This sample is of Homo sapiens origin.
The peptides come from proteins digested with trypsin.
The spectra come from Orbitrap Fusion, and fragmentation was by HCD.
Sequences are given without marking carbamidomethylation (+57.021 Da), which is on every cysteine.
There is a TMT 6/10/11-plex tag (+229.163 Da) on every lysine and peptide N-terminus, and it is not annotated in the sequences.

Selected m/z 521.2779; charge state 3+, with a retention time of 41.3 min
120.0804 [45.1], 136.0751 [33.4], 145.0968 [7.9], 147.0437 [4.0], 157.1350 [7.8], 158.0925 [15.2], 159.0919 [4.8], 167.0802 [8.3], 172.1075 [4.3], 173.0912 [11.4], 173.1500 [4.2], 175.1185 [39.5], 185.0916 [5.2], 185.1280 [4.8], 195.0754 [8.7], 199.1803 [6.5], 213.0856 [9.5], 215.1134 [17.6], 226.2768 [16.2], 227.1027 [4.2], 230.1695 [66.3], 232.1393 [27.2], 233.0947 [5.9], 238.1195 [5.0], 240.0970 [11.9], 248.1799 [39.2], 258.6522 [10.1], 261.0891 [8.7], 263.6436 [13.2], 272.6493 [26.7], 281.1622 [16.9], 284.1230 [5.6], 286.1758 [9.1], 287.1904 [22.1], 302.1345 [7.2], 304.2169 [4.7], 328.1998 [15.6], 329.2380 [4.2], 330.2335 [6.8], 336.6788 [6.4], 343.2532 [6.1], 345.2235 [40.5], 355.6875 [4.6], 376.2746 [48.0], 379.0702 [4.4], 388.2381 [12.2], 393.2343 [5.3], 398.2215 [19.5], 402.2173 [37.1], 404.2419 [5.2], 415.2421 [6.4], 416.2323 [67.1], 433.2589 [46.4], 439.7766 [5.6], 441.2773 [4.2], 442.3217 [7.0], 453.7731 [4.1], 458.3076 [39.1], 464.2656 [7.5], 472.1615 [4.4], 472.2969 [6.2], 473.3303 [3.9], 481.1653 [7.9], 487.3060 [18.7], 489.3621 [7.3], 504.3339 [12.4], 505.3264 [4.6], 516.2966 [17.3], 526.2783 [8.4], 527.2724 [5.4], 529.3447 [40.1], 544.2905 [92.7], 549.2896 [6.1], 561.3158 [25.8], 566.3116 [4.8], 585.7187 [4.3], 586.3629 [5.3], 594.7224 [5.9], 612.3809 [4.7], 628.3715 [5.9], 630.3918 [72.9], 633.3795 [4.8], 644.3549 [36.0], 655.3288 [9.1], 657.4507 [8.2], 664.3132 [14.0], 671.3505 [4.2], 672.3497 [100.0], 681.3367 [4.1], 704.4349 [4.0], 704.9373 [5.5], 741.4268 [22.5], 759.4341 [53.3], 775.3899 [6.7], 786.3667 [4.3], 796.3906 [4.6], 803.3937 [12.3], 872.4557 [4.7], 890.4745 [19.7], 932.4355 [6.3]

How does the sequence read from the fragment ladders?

Precursor record: m/z 521.2779 | charge 3+ | neutral mass 1560.812 Da.

y series read C-terminus first; origin at water plus a proton (19.018):
y1 175.1185: +156.1007 = R
y2 232.1393: +57.0208 = G
y3 345.2235: +113.0842 = L/I
y4 458.3076: +113.0841 = L/I
y5 529.3447: +71.0371 = A
y6 630.3918: +101.0471 = T
y7 759.4341: +129.0423 = E
y8 890.4745: +131.0404 = M
Step from the last y ion to MH+: 671.34 = residues left unassigned

b series | from N-terminus | start H+ (1.007):
b1 287.1904: +286.1831 = G with the terminal +229.16
b2 416.2323: +129.0419 = E
b3 544.2905: +128.0582 = Q
b4 672.3497: +128.0592 = Q
b5 803.3937: +131.0440 = M
b6 932.4355: +129.0418 = E

The matching sequence is GEQQMETAILGR, which has a calculated mass of 1560.813 Da. Caveat: nothing in these steps tells L from I.

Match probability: 0.99
Peak labels: y(1) (175.1185); y(2) (232.1393); y(3) (345.2235); y(4) (458.3076); y(5) (529.3447); y(6) (630.3918); y(7) (759.4341); y(8) (890.4745); b(1) (287.1904); b(2) (416.2323); b(3) (544.2905); b(4) (672.3497); b(5) (803.3937); b(6) (932.4355); y(1)-NH3 (158.0925); y(2)-NH3 (215.1134); y(3)-NH3 (328.1998); y(4)-NH3 (441.2773); y(6)-H2O (612.3809); y(7)-H2O (741.4268); y(8)-H2O (872.4557); b(2)-H2O (398.2215); b(3)-H2O (526.2783); b(4)-NH3 (655.3288); b(5)-NH3 (786.3667); a(2) (388.2381); a(3) (516.2966); a(4) (644.3549); a(5) (775.3899); internal TA-CO (145.0968); internal AI-CO (157.1350); internal TA (173.0912); internal AI (185.1280); internal ME-CO (233.0947); internal ME (261.0891); internal ETA-H2O (284.1230); internal TAI (286.1758); internal ETA (302.1345); intact tag (230.1695)